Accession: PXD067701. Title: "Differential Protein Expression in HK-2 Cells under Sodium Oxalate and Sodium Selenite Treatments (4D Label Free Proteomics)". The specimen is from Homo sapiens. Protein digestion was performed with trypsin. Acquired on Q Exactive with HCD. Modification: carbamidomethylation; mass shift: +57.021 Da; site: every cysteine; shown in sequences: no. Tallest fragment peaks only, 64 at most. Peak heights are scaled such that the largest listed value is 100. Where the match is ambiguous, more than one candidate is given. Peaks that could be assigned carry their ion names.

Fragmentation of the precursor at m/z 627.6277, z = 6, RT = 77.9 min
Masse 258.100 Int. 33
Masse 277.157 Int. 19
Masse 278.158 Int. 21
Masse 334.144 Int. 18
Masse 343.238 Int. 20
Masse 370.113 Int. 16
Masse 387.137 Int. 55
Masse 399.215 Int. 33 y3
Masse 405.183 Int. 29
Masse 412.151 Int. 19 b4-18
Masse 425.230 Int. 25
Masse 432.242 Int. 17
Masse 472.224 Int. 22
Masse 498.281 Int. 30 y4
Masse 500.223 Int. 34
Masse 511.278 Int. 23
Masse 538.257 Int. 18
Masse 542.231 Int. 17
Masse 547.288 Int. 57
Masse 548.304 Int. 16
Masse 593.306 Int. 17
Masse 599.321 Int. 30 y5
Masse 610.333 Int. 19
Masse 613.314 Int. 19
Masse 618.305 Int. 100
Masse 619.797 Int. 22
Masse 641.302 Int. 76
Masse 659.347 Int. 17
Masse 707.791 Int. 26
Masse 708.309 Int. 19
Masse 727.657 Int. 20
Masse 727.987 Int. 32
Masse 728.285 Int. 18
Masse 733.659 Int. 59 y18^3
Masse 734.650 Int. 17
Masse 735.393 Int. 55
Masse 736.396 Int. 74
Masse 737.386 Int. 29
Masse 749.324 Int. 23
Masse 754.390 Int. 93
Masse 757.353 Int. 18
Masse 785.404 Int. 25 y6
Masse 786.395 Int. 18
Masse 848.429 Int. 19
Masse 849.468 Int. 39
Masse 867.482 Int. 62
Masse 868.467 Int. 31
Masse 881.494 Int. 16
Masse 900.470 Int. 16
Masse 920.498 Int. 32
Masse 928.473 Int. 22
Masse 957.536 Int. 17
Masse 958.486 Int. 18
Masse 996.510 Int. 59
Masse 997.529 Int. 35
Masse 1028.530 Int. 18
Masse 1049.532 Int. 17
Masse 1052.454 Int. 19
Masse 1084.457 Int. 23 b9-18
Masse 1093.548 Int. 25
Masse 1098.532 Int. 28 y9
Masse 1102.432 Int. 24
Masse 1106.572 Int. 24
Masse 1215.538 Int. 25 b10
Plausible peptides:
- EGNELYHCVIYLAPGDYHCFHSPTDWTVSHR [tentative, 60%]